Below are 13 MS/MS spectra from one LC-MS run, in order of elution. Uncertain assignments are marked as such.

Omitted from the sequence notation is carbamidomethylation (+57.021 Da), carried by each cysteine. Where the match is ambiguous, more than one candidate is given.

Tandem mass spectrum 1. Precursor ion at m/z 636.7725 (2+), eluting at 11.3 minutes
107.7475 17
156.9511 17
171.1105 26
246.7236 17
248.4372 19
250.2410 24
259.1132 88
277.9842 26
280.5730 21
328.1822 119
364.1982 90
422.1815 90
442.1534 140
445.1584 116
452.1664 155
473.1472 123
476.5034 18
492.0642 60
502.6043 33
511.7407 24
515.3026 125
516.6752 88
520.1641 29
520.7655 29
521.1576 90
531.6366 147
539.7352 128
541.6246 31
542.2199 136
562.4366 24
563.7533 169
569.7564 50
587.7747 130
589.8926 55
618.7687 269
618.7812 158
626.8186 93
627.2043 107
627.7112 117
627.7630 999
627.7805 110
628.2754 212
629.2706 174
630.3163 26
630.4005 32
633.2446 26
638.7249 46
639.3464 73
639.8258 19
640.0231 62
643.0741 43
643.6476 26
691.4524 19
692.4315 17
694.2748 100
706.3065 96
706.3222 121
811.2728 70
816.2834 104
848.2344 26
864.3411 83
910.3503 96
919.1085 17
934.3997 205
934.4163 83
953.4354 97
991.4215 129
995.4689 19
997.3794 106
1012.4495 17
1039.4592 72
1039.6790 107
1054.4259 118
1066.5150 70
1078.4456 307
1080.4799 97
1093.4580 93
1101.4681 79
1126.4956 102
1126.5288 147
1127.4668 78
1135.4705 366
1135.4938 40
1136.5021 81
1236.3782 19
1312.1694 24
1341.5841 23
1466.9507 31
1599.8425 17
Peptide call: HGSGTQY(ph)VSTR
Probability: 99%
Alternative assignments: -
Species: Homo sapiens
Order not fixed by the main ion series: T5-Y7, T10-R11
Ions assigned: b5-H2O at 422.1815 | y9^2+ at 539.7352 | prec-H3PO4^2+ at 587.7747 | prec-H2O^2+ at 627.7630 | b7 at 811.2728 | b8 at 910.3503 | y7 at 934.3997 | y8 at 991.4215 | b9 at 997.3794 | y9 at 1078.4456 | y10 at 1135.4705

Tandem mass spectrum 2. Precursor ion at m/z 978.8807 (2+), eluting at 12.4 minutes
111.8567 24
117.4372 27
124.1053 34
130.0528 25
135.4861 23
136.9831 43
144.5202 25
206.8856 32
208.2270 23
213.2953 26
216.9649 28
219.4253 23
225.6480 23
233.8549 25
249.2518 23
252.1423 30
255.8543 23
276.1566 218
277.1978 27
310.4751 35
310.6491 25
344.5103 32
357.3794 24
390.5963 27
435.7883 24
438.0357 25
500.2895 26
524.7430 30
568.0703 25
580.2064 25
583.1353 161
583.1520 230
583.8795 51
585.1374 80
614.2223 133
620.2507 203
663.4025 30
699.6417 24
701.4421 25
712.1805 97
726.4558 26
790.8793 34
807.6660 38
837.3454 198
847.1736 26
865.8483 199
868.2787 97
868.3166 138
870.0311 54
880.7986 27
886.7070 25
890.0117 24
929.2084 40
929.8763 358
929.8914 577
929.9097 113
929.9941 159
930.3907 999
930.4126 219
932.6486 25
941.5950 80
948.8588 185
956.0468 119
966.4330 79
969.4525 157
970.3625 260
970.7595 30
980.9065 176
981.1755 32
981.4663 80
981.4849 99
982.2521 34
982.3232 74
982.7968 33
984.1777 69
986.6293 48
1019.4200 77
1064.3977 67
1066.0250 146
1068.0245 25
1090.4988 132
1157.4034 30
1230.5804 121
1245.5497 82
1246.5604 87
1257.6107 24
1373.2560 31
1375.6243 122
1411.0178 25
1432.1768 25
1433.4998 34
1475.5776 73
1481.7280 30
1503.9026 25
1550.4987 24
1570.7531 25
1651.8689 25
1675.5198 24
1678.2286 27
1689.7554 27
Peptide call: ANS(ph)DDERPVASDNDDEK
Probability: 90%
Alternative assignments: -
Species: Homo sapiens
Order not fixed by the main ion series: A1-D5, P8-V9, A10-D12, N13-D15, E16-K17
Ions assigned: y2 at 276.1566 | b5 at 583.1353 | y5 at 620.2507 | b6 at 712.1805 | y15-H3PO4^2+ at 837.3454 | b7 at 868.2787 | prec-H3PO4^2+ at 929.8914 | prec-H3PO4^2+ 13C at 930.3907 | b9-H3PO4 at 966.4330 | prec-NH3^2+ at 970.3625 | b9 at 1064.3977 | y11 at 1245.5497 | y11 13C at 1246.5604 | b13-H2O at 1433.4998

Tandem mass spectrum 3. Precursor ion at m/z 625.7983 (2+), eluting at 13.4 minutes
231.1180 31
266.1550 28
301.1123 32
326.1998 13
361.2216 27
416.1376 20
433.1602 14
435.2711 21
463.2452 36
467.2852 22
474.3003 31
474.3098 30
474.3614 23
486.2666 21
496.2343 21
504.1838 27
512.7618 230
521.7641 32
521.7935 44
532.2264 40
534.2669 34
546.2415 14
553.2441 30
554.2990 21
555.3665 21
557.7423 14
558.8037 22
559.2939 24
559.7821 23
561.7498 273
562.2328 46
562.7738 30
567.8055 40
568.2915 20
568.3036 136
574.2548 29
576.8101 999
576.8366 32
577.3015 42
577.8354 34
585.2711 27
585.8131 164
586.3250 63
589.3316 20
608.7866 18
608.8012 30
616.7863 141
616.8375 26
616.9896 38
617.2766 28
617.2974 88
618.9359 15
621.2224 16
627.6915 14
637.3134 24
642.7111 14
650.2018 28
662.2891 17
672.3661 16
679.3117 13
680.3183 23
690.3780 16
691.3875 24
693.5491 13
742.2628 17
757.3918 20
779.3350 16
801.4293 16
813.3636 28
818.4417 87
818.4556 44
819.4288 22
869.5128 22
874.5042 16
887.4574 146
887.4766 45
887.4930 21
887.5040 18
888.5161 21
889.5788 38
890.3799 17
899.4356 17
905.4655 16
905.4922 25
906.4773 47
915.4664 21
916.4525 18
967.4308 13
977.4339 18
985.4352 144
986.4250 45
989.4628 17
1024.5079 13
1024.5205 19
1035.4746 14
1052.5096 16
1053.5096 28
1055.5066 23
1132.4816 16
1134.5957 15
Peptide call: KHS(ph)QTDLVSR
Probability: 99%
Alternative assignments: -
Species: Homo sapiens
Order not fixed by the main ion series: S9-R10
Ions assigned: y3 at 361.2216 | b3-NH3 at 416.1376 | b3 at 433.1602 | b4-H3PO4 at 463.2452 | y4 at 474.3003 | y9-H3PO4^2+ at 512.7618 | y9-NH3^2+ at 553.2441 | y9^2+ at 561.7498 | prec-H3PO4^2+ at 576.8101 | y5 at 589.3316 | prec-H2O^2+ at 616.7863 | prec-NH3^2+ at 617.2766 | y6-H2O at 672.3661 | b6-H3PO4 at 679.3117 | y6 at 690.3780 | y7 at 818.4417 | y8-H3PO4 at 887.4574 | b7 at 890.3799 | y8-H2O at 967.4308 | y8 at 985.4352 | b8 at 989.4628 | y9-H3PO4 at 1024.5205

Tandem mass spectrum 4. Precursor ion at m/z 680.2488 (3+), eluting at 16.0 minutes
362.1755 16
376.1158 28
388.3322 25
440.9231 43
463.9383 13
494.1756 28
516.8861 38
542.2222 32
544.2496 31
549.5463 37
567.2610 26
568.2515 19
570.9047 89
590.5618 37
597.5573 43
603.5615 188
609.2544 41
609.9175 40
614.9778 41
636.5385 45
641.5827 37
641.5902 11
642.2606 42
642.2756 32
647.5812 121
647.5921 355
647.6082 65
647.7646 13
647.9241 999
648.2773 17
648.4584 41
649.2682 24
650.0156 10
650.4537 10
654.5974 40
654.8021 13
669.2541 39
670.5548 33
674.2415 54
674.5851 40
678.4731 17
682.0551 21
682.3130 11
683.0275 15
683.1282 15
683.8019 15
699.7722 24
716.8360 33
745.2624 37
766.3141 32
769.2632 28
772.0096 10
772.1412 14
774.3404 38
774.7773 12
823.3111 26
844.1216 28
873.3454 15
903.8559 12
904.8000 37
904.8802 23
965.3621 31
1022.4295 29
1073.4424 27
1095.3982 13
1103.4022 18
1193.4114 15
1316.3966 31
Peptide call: DDYPS(ph)RGY(ph)SDRDGYGR
Probability: 35%
Alternative assignments: DDYPSRGY(ph)S(ph)DRDGYGR (25%); DDYPS(ph)RGYS(ph)DRDGYGR (15%)
These differ only in where the modification sits.
Ions assigned for the first candidate: y6^2+ at 362.1755 | b3-H2O at 376.1158 | y5 at 567.2610 | y14^3+ at 603.5615 | prec-H3PO4^3+ at 647.5921 | prec-H2O^3+ at 674.2415 | prec-NH3^3+ at 674.5851 | b12-H3PO4^2+ at 745.2624 | y12^2+ at 774.7773 | y13^2+ at 823.3111 | b9-H3PO4 at 1103.4022 | b10 at 1316.3966

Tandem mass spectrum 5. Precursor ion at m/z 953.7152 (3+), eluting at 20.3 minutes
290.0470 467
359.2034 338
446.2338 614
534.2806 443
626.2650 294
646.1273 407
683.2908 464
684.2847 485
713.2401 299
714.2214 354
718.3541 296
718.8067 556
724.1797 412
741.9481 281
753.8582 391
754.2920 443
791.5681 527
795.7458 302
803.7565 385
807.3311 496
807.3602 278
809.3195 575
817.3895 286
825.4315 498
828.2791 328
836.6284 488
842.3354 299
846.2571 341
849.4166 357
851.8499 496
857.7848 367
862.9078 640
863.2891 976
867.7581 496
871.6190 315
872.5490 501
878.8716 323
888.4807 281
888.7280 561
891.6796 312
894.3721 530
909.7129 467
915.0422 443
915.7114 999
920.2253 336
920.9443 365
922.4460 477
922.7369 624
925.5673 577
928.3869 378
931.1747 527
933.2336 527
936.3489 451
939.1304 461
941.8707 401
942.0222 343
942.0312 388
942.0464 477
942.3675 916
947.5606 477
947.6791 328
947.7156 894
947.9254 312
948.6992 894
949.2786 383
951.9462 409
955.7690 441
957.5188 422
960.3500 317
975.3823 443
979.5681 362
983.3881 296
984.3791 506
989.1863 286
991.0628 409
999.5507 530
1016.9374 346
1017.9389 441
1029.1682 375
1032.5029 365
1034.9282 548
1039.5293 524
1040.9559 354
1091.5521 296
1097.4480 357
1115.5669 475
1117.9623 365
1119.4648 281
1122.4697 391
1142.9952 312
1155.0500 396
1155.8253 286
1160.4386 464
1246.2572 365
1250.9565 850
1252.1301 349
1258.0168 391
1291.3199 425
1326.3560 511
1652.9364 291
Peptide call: ETDS(ph)LSDEVTHNSNQNNSNCSSPSR
Probability: 45%
Alternative assignments: ETDSLS(ph)DEVTHNSNQNNSNCSSPSR (30%); ET(ph)DSLSDEVTHNSNQNNSNCSSPSR (10%)
These differ only in where the modification sits.
Species: Homo sapiens
Ions assigned for the first candidate: y3 at 359.2034 | y4 at 446.2338 | b6 at 713.2401 | y7 at 807.3311 | b7 at 828.2791 | y15^2+ at 851.8499 | y8 at 894.3721 | prec-H2O^3+ at 947.7156 | b17^2+ at 983.3881 | b19-H3PO4^2+ at 1034.9282 | y10 at 1122.4697 | b22^2+ at 1250.9565

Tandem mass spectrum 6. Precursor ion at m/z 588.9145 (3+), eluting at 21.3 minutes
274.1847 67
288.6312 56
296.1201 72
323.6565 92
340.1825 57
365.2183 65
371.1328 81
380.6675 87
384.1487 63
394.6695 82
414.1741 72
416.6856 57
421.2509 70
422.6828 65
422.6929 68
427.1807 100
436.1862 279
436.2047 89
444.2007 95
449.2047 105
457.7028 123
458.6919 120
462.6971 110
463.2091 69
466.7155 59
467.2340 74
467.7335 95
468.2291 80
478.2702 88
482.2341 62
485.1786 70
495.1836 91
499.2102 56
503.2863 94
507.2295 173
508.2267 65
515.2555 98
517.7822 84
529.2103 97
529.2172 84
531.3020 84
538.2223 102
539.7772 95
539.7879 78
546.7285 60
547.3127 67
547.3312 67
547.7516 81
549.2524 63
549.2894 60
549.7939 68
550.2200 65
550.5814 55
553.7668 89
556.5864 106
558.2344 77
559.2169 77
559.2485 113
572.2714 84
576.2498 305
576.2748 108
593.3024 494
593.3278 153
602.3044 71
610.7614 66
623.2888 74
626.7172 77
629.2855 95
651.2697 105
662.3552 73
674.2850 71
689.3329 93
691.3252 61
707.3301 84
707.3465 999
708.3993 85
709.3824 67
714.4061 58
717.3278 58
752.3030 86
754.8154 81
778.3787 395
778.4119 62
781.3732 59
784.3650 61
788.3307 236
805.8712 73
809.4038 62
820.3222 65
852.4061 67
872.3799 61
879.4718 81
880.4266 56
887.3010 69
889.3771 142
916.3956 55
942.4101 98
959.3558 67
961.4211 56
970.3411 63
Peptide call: HTGPNS(ph)PDTANDGFVR
Probability: 98%
Alternative assignments: -
Order not fixed by the main ion series: H1-N5, S6-T9, V15-R16
Ions assigned: y2 at 274.1847 | b6-H3PO4^2+ at 288.6312 | b8-H3PO4^2+ at 394.6695 | y3 at 421.2509 | y4 at 478.2702 | b9-H2O^2+ at 485.1786 | internal PDTAN at 499.2102 | b5 at 507.2295 | b6-H3PO4 at 576.2498 | y5-NH3 at 576.2748 | y5 at 593.3024 | y6-H2O at 689.3329 | y6 at 707.3465 | y14-H2O^2+ at 754.8154 | y7 at 778.3787 | b8-H3PO4 at 788.3307 | b9-H3PO4 at 889.3771 | b9-NH3 at 970.3411

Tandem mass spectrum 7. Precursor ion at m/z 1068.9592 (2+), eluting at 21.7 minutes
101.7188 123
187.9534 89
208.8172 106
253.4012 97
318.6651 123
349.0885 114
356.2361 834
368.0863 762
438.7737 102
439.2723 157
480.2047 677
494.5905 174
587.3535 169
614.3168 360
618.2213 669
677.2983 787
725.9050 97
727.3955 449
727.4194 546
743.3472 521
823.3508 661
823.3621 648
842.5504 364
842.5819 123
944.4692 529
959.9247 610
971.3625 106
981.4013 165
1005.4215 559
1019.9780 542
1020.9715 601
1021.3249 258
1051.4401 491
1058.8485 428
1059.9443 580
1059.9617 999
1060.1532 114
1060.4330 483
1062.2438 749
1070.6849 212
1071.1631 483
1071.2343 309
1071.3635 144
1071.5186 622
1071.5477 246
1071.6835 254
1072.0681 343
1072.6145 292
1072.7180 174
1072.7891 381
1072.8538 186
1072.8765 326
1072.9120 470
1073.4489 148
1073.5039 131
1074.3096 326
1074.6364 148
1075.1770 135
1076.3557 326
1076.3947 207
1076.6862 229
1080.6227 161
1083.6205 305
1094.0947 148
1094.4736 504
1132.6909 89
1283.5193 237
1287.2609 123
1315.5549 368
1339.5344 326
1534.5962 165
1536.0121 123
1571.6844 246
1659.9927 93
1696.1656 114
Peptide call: KINEELESQY(ph)QQSMDSK
Probability: 40%
Alternative assignments: KINEELES(ph)QYQQSMDSK (20%); KINEELESQYQQS(ph)MDSK (20%)
These differ only in where the modification sits.
Species: Homo sapiens
Ions assigned for the first candidate: b3 at 356.2361 | y4 at 480.2047 | b5 at 614.3168 | y6-H2O at 677.2983 | b6 at 727.3955 | y7 at 823.3621 | prec-H3PO4^2+ at 1019.9780 | prec-H2O^2+ at 1059.9617 | prec-NH3^2+ at 1060.4330 | b9 at 1071.5186

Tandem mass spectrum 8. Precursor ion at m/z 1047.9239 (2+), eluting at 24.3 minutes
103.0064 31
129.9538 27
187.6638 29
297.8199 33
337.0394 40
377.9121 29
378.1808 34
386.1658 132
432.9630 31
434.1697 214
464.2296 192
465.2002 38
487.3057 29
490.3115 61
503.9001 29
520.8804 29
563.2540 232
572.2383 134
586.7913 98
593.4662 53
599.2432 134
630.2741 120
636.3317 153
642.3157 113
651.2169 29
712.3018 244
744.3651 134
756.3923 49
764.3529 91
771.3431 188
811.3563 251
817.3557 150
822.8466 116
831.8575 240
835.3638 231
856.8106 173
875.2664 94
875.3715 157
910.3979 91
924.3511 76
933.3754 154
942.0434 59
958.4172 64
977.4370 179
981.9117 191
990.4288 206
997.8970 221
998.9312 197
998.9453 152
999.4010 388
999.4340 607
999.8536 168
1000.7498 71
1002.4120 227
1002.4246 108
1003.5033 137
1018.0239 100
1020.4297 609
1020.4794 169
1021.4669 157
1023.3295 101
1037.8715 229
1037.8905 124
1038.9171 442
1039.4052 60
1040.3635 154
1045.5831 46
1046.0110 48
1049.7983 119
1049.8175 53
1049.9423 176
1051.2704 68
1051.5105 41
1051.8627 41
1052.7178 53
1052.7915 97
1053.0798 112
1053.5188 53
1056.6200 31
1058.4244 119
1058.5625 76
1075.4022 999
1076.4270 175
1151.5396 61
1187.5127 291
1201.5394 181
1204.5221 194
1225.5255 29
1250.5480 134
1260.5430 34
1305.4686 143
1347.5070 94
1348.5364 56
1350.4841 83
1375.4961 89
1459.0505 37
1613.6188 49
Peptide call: GGTTSWGTSGQPS(ph)PSYDSSR
Probability: 55%
Alternative assignments: -
Ions assigned: b5-H2O at 386.1658 | b6-H2O at 572.2383 | y7 at 811.3563 | b9-H2O at 817.3557 | b9 at 835.3638 | y9-H3PO4 at 977.4370 | y18-H2O^2+ at 981.9117 | prec-H3PO4^2+ at 998.9312 | b11-H2O at 1002.4246 | b11 at 1020.4297 | prec-H2O^2+ at 1038.9171 | prec-NH3^2+ at 1039.4052 | y9 at 1075.4022 | y12 at 1347.5070 | b16-H2O at 1613.6188

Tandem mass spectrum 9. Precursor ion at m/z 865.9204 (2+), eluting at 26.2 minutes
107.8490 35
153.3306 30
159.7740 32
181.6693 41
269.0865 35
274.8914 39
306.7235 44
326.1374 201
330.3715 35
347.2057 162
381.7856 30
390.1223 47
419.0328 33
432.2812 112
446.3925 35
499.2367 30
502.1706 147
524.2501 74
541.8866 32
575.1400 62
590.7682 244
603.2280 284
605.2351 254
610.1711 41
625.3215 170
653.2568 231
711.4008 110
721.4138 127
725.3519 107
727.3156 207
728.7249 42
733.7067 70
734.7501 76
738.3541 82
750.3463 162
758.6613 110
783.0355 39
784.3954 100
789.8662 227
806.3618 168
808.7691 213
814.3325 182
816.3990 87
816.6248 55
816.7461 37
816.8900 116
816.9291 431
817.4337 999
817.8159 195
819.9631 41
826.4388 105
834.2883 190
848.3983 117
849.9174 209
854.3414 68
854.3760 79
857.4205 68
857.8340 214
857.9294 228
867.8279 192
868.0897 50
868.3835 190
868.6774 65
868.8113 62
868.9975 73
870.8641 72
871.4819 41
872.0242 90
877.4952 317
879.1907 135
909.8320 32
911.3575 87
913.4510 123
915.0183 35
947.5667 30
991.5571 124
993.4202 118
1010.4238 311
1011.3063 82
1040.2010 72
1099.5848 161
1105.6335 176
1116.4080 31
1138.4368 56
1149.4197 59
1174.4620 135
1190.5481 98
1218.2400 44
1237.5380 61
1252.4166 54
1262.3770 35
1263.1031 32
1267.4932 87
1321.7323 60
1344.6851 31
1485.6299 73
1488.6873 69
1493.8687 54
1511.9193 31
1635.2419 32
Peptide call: RSSS(ph)ELNGVSTTSVVK
Probability: 45%
Alternative assignments: RSS(ph)SELNGVSTTSVVK (25%); RS(ph)SSELNGVSTTSVVK (20%)
These differ only in where the modification sits.
Species: Homo sapiens
Ions assigned for the first candidate: y4 at 432.2812 | y7 at 721.4138 | prec-H3PO4^2+ at 816.9291 | b7 at 854.3414 | prec-NH3^2+ at 857.4205 | y9 at 877.4952 | b8 at 911.3575 | y10 at 991.5571 | b9-NH3 at 993.4202 | b9 at 1010.4238 | b14 at 1485.6299

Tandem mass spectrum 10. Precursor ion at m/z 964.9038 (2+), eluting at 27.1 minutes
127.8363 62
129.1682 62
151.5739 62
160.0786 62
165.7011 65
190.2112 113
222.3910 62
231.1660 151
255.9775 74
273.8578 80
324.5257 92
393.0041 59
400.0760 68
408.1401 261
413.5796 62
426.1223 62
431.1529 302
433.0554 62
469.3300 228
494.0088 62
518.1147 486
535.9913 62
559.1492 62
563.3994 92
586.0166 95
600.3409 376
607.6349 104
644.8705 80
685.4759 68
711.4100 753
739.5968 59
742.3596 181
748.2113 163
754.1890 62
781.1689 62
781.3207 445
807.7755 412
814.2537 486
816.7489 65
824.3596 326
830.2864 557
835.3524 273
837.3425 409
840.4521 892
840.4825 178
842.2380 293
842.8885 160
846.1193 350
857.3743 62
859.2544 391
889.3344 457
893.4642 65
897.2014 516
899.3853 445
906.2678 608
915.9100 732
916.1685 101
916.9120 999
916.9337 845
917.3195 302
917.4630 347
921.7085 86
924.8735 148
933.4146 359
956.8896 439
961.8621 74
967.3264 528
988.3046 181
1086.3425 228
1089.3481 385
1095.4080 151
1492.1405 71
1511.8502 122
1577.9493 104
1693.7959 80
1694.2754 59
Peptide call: RQLAELETEDGM(ox)QES(ph)P
Probability: 80%
Alternative assignments: RQLAELET(ph)EDGM(ox)QESP (10%)
These differ only in where the modification sits.
Species: Homo sapiens
Ions assigned for the first candidate: b6 at 711.4100 | b7 at 840.4521 | y7-NH3 at 842.2380 | y7 at 859.2544 | prec-H3PO4^2+ at 915.9100 | y8 at 988.3046 | y9 at 1089.3481

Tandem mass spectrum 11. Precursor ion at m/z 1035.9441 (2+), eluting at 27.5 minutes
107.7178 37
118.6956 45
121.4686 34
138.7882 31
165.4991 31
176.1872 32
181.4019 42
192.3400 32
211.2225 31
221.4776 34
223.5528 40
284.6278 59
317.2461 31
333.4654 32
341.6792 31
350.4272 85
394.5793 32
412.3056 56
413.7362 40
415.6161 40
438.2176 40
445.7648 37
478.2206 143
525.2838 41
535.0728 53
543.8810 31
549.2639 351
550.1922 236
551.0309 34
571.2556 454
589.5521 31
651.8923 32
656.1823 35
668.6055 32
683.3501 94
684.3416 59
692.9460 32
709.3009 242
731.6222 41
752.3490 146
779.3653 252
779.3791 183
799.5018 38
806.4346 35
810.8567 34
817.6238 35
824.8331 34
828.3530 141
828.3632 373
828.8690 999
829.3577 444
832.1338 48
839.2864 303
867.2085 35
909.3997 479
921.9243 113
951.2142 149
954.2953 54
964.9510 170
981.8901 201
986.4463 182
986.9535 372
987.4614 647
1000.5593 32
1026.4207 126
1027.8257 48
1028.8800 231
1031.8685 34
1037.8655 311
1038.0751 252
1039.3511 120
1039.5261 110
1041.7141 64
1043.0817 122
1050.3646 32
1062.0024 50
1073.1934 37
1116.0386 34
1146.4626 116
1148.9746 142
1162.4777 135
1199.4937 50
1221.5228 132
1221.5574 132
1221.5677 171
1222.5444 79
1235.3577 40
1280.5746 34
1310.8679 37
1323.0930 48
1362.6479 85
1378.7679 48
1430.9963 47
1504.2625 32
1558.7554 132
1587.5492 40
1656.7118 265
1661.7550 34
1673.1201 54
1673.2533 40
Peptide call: TAQDPGIS(ph)PSQSLCAESSR
Probability: 90%
Alternative assignments: -
Species: Homo sapiens
Order not fixed by the main ion series: T1-D4, P5-S8, P9-Q11, S12-L13, E16-R19
Ions assigned: y4 at 478.2206 | y5 at 549.2639 | y6 at 709.3009 | b8-H3PO4 at 752.3490 | y15-H3PO4^2+ at 779.3653 | y15^2+ at 828.3632 | y8 at 909.3997 | prec-H3PO4^2+ at 986.9535 | prec-H3PO4^2+ 13C at 987.4614 | b11 at 1162.4777 | y11 at 1221.5574

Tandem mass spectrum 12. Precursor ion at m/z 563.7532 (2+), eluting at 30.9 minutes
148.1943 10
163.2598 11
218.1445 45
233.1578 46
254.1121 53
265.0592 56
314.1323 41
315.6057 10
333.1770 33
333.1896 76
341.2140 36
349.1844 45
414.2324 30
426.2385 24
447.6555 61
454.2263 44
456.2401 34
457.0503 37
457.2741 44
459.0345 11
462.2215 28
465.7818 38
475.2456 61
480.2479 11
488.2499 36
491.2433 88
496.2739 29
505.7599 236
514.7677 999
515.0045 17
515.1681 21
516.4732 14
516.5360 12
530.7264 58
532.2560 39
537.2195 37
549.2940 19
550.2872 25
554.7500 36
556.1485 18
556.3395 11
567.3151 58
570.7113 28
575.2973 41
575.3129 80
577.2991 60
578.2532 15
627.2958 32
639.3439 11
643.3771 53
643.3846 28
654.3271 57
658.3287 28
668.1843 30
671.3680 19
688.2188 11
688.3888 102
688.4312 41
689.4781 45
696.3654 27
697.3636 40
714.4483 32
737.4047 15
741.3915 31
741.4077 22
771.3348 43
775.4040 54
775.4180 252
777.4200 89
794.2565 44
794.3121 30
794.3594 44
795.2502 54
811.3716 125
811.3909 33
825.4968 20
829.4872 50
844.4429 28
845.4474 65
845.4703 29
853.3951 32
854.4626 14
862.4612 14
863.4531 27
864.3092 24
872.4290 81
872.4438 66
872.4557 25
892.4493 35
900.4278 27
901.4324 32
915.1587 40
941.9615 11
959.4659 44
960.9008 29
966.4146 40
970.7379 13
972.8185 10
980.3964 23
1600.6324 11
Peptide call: S(ph)PSSLLEDAK
Probability: 99%
Alternative assignments: -
Species: Homo sapiens
Order not fixed by the main ion series: D8-A9
Ions assigned: b3-H3PO4 at 254.1121 | b2 at 265.0592 | y3 at 333.1770 | b5-H3PO4 at 454.2263 | y4 at 462.2215 | y9^2+ at 480.2479 | prec-H3PO4^2+ at 514.7677 | prec-H2O^2+ at 554.7500 | b6-H3PO4 at 567.3151 | y5 at 575.2973 | y6-NH3 at 671.3680 | y6 at 688.3888 | b7-H3PO4 at 696.3654 | y7 at 775.4180 | b8-H3PO4 at 811.3909 | y8-H2O at 844.4429 | y8 at 862.4612 | b9 at 980.3964

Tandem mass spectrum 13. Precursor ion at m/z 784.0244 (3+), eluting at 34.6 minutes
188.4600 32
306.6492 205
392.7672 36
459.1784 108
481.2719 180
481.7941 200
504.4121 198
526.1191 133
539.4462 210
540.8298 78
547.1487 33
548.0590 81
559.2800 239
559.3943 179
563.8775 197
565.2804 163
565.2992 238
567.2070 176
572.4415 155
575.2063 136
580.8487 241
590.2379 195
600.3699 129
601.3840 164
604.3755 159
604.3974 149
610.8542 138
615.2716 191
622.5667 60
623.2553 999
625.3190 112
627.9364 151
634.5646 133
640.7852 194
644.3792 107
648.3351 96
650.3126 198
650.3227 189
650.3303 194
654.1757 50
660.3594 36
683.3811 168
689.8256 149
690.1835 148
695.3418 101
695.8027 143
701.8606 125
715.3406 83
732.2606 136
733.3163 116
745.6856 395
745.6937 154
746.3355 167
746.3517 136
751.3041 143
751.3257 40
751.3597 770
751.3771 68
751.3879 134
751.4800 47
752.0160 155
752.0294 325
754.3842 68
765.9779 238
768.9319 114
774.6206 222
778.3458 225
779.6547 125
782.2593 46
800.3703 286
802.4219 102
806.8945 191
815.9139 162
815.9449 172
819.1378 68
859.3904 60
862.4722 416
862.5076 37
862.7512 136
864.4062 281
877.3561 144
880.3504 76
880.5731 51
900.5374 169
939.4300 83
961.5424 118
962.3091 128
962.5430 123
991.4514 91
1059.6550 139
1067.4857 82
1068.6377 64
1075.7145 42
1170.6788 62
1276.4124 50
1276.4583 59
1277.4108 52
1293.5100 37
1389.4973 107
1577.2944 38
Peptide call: RPPSPDVIVLS(ph)DNEQPSS(ph)PR
Probability: 65%
Alternative assignments: RPPSPDVIVLS(ph)DNEQPS(ph)SPR (25%)
These differ only in where the modification sits.
Species: Homo sapiens
Ions assigned for the first candidate: b9^2+ at 481.2719 | y5 at 623.2553 | b6 at 650.3227 | y12-H3PO4^2+ at 695.8027 | y6 at 751.3041 | prec-H3PO4^3+ at 751.3597 | b14-H3PO4^2+ at 751.3879 | prec-NH3^3+ at 778.3458 | b14^2+ at 800.3703 | y15-H3PO4^2+ at 859.3904 | b8 at 862.4722 | b15^2+ at 864.4062 | y7 at 880.3504 | b9 at 961.5424 | b9 13C at 962.5430 | y10 at 1276.4124 | y10 13C at 1277.4108 | y11 at 1389.4973

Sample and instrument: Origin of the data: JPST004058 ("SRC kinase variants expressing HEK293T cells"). Sample organism: Homo sapiens. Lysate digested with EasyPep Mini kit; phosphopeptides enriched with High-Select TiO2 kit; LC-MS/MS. Experimental condition: strain: HEK293T; material: cell lysate; extract: TiO2 phosphopeptide enrichment. Proteolytic enzyme: trypsin.